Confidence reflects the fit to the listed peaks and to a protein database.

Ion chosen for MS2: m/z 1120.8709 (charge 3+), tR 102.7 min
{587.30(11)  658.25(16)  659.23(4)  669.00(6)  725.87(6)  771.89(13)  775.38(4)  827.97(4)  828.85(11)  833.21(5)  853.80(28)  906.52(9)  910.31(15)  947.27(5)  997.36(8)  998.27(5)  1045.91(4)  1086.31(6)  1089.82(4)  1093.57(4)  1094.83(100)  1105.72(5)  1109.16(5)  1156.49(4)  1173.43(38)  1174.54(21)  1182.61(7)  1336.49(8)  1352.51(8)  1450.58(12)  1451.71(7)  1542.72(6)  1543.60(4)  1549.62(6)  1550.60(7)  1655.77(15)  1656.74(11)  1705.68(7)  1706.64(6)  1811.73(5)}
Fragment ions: y7 at 833.21; y8 at 947.27; y10 at 1173.43; y11 at 1336.49; y12 at 1450.58; y12 2+ at 725.87; y13 at 1549.62; y13 2+ at 775.38; y15 at 1705.68; y15 2+ at 853.80; y16 2+ at 910.31; y19 2+ at 1045.91; y21 2+ at 1182.61; y24 2+ at 1352.51; b6 at 658.25; b9 at 997.36; b14 at 1542.72; b14 2+ at 771.89; b15 at 1655.77; b15 2+ at 828.85; b17 at 1811.73; b17 2+ at 906.52; b20 2+ at 1094.83; y10-NH3 at 1156.49; b10-H2O at 1093.57; b5 or y10 2+ at 587.30; b6 M+1 at 659.23; b9 M+1 at 998.27; y10 M+1 at 1174.54; y12 M+1 at 1451.71; b14 M+1 at 1543.60; y13 M+1 at 1550.60; b15 M+1 at 1656.74; y15 M+1 at 1706.64
Assignment: (tmt)-GGEGGAPEINC(cam)N(deam)GVIGVVNYPENSNNETLR
Certainty: 0.80
Other candidates: other (prob. 0.20)
Observed mass: 3359.591 Da

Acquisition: The material is from Mus musculus. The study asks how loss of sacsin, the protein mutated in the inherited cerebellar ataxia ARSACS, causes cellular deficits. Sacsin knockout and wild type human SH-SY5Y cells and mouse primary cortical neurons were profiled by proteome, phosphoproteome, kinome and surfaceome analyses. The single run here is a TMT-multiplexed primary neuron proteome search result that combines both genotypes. Proteins were digested with trypsin. Fragmentation mode: CID. The fragment scans are low resolution (about ±0.5 m/z).